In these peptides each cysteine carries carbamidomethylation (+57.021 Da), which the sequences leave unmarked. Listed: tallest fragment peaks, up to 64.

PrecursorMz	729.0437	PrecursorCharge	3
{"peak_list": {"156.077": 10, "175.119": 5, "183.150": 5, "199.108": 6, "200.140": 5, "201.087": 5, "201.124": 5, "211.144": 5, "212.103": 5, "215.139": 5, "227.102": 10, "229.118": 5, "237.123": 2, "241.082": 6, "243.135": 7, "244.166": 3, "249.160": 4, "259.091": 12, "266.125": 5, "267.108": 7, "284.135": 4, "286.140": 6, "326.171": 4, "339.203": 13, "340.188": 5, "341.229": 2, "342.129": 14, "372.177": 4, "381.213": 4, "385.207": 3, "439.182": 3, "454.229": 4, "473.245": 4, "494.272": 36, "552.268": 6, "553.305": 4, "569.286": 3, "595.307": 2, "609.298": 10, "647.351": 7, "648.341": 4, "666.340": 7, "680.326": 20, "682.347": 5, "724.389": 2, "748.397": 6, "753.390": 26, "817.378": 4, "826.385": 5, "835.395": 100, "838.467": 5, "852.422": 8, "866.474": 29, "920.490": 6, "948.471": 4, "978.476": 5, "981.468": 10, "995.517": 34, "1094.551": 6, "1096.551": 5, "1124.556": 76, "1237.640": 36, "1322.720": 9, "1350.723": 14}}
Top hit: ALRPDEAIEELLPEDPIQH [99%]
Precursor mass error: +1.4 ppm
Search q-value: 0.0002
Measured neutral mass: 2184.109 Da
Labelled peaks: 156.08: y1; 284.14: y2; 494.27: y4; 609.30: y5; 835.40: y7; 948.47: y8; 341.23: b3; 553.31: b5; 682.35: b6; 753.39: b7; 866.47: b8; 995.52: b9; 1124.56: b10; 1237.64: b11; 1350.72: b12; 724.39: b13 2+; 266.13: y2-H2O; 267.11: y2-NH3; 817.38: y7-H2O; 978.48: b9-NH3; 183.15: int. LP-CO; 199.11: int. PE-CO; 201.09: int. EA; 211.14: int. LP; 215.14: int. IE-CO; 227.10: int. PE; 241.08: int. EE-H2O; 243.14: int. IE; 259.09: int. EE; 326.17: int. DPI; 339.20: int. PIQ; 340.19: int. LPE; 342.13: int. PDE; 372.18: int. IEE; 439.18: int. PEDP; 454.23: int. DPIQ; 552.27: int. PEDPI; 680.33: int. PEDPIQ

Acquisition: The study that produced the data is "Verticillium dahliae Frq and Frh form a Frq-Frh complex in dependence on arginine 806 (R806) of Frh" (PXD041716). The sample was prepared from Verticillium dahliae JR2. Recorded for this sample: strain: JR2; material: mycelium; medium: simulated xylem medium; time: 2 days; extract: GFP pull-down eluate. Protein digestion was performed with trypsin. Mass spectrometer used: Q Exactive HF. Charge deconvolution was applied to those fragments whose charge was readable.